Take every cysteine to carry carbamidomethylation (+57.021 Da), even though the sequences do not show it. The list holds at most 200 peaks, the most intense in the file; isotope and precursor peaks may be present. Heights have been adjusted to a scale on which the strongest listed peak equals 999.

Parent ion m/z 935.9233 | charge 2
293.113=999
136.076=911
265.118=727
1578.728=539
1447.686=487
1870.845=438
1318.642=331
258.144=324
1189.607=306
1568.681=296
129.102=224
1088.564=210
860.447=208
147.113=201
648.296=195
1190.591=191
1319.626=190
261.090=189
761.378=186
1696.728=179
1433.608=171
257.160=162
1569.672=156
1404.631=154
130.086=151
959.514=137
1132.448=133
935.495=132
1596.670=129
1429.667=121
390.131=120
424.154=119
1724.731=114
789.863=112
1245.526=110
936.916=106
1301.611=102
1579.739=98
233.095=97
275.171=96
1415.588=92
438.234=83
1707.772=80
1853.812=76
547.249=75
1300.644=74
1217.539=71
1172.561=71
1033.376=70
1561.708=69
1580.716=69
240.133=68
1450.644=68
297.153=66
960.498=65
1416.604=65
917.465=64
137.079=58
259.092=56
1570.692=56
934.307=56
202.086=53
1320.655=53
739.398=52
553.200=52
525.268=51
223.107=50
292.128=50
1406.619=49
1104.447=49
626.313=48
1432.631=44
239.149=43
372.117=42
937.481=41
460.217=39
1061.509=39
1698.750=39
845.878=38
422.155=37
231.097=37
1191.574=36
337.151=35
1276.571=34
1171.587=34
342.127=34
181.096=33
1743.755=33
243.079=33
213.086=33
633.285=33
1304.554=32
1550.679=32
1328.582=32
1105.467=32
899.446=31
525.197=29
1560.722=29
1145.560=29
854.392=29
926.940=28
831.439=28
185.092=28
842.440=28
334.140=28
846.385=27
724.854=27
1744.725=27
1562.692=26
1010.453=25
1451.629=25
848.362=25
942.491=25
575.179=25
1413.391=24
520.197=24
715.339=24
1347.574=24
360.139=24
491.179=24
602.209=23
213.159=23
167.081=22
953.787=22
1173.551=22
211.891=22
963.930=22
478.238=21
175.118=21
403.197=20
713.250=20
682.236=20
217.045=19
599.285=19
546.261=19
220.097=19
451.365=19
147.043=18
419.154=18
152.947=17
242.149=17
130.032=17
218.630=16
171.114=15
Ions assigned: y1-H2O+ 129.102 | y1-NH3+ 130.086 | imm Y 136.076 | imm Y 13C 137.079 | y1+ 147.113 | int. ET-H2O 213.086 | int. VI 213.159 | int. ET 231.097 | int. EM-CO 233.095 | int. EM-H2O 243.079 | y2-H2O+ 257.160 | y2-NH3+ 258.144 | int. EE 259.092 | int. EM 261.090 | a2+ 265.118 | y2+ 275.171 | int. YQ 292.128 | b2+ 293.113 | int. EET-H2O 342.127 | int. EET 360.139 | int. EME 390.131 | b3+ 424.154 | y3+ 438.234 | int. MEET 491.179 | a4+ 525.197 | y4+ 525.268 | b4+ 553.200 | y5+ 626.313 | b5+ 682.236 | y12-H2O++ 715.339 | y6+ 739.398 | y13++ 789.863 | y14-NH3++ 845.878 | y14-NH3++ 13C 846.385 | y14++ 854.392 | b7+ 934.307 | b8+ 1033.376 | y9+ 1088.564 | a9+ 1104.447 | b9+ 1132.448 | y10-H2O+ 1171.587 | y10+ 1189.607 | a10+ 1217.539 | b10+ 1245.526 | y11-H2O+ 1300.644 | y11-NH3+ 1301.611 | y11+ 1318.642 | b12-H2O+ 1415.588 | y12-H2O+ 1429.667 | b12+ 1433.608 | y12+ 1447.686 | y13-H2O+ 1560.722 | y13-NH3+ 1561.708 | a13+ 1568.681 | a13+ 13C 1569.672 | y13+ 1578.728 | y13+ 13C 1579.739 | b13+ 1596.670 | a14+ 1696.728 | y14+ 1707.772 | b14+ 1724.731 | p+ 1870.845
Call: YEMEETEVVITSYQK + a sodium ion in place of a proton (+21.982 Da) (site open) (confidence 90%)
From protein: Non-muscle caldesmon (Cald1, Q62736)
Protein's organism: Rattus norvegicus
Neutral mass: 1869.832 Da

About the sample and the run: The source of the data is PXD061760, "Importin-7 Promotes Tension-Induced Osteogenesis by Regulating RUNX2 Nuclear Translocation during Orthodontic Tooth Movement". This one is from Rattus norvegicus. The peptides come from proteins digested with trypsin. Instrument used: Q Exactive. Processing: isotope clusters collapsed and converted to charge 1; other peaks left as measured.